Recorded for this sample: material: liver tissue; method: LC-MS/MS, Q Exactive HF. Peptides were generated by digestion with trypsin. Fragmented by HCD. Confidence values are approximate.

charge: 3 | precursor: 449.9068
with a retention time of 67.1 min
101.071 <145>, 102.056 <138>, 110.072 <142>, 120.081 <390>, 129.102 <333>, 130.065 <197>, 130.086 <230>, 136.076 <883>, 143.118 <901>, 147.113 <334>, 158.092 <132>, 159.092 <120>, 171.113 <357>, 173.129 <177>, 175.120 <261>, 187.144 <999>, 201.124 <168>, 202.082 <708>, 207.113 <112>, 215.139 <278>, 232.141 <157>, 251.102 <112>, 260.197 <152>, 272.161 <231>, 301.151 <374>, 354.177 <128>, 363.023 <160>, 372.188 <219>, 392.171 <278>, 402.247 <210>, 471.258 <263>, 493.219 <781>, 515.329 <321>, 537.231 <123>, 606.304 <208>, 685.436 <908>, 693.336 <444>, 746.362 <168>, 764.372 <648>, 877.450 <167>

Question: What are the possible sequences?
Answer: AVSNVIASLTC[+57.0215]GR (firm, 99%)

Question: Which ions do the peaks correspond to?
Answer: a_2 143.118, y_1-NH3 158.092, b_2 171.113, y_1 175.120, y_2 232.141, int(IAS) 272.161, int(VSN) 301.151, b_4-H2O 354.177, b_4 372.188, y_3 392.171, b_5 471.258, y_4 493.219, y_5 606.304, y_6 693.336, y_7-H2O 746.362, y_7 764.372, y_8 877.450

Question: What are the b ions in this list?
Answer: b2, b4 and b5.